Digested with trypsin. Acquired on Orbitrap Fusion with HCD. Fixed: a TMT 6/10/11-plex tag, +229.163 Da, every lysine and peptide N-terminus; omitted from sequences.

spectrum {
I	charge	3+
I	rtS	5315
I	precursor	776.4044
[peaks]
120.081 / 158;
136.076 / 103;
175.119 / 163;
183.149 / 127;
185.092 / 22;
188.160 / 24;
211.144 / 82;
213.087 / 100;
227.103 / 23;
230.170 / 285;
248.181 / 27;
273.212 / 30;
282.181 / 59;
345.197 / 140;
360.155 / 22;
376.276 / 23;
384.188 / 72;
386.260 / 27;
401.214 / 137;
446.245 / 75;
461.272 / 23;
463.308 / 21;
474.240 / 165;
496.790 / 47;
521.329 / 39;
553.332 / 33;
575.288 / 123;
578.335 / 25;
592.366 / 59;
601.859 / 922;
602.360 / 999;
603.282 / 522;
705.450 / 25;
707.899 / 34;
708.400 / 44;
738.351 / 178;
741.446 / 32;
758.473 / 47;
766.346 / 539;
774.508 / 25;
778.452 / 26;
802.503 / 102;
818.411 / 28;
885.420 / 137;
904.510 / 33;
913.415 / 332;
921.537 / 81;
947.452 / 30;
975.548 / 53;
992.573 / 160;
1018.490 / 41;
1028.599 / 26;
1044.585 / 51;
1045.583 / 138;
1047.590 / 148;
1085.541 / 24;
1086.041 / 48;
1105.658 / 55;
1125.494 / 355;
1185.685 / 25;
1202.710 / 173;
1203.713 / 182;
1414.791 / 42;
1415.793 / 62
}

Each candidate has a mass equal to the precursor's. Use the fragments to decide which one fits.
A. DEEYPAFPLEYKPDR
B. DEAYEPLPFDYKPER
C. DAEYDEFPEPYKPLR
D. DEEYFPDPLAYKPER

Selected: D, DEEYFPDPLAYKPER.

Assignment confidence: 0.99
Ion assignments:
120.08	imm F
136.08	imm Y
175.12	y1
183.15	internal PL-CO
185.09	internal PD-CO
211.14	internal PL
213.09	internal PD
227.10	internal PE
230.17	cleaved tag
282.18	internal PLA
345.20	b1
360.16	internal FPD
384.19	y3-NH3
401.21	y3
446.25	a2
461.27	y5++
474.24	b2
496.79	y6++
521.33	internal YK
553.33	y7++
575.29	a3
592.37	internal AYK
601.86	y8++
602.36	y8++ isotope
603.28	b3
705.45	internal LAYK
707.90	y10++
708.40	y10++ isotope
738.35	a4
741.45	y4-NH3
758.47	y4
766.35	b4
802.50	internal PLAYK
885.42	a5
904.51	y5-NH3
913.42	b5
921.54	y5
975.55	y6-NH3
992.57	y6
1105.66	y7
1125.49	b7
1185.69	y8-NH3
1202.71	y8
1203.71	y8 isotope
1414.79	y10
1415.79	y10 isotope